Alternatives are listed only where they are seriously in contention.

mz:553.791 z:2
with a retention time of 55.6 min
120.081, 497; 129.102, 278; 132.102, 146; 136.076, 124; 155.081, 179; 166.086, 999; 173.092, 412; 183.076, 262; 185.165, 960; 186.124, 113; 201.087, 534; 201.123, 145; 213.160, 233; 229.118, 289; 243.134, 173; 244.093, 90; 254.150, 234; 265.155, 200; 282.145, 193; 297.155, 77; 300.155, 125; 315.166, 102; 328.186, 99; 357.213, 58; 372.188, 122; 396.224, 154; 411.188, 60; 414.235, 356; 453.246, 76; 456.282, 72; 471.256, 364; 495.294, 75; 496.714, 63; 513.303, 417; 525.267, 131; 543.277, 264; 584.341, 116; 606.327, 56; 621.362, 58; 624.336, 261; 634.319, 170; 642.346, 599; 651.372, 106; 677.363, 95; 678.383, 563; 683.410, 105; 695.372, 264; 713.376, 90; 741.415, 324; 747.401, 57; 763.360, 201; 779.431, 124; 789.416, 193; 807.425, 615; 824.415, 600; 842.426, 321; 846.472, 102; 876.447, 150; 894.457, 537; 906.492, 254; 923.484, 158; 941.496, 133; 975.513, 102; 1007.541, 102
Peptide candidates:
1. EAVEGKVEVF - almost certain
PTMs: none | Chemical formula: C50H79N11O17 | Calculated monoisotopic mass: 1105.5655 Da | Intensity explained: 51% | Bond coverage: 6 of 9 | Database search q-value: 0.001 | Protein's organism: Homo sapiens | Observed mass: 1105.567 Da | Order not fixed by the main ion series: E1-A2, K6-E8
Fragment ions: 120.081 [immonium F]; 166.086 [y1]; 173.092 [a2]; 183.076 [b2-H2O]; 186.124 [int. GK]; 201.087 [b2]; 201.123 [int. VE-CO]; 229.118 [int. VE]; 265.155 [y2]; 282.145 [b3-H2O]; 297.155 [int. EGK-H2O]; 300.155 [b3]; 315.166 [int. EGK]; 328.186 [int. VEV]; 357.213 [int. KVE]; 411.188 [b4-H2O]; 414.235 [int. VEGK]; 456.282 [int. KVEV]; 621.362 [y5]; 678.383 [y6]; 695.372 [b7-H2O]; 789.416 [y7-H2O]; 807.425 [y7]; 824.415 [b8-H2O]; 842.426 [b8]; 906.492 [y8]; 923.484 [b9-H2O]; 941.496 [b9]

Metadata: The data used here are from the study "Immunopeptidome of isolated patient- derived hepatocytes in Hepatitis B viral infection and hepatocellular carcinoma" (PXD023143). The sample was prepared from Homo sapiens. Sample conditions: extract: HLA-I bound peptides (immunoprecipitation). Undigested sample; no protease applied. Measured on Orbitrap Fusion Lumos (HCD).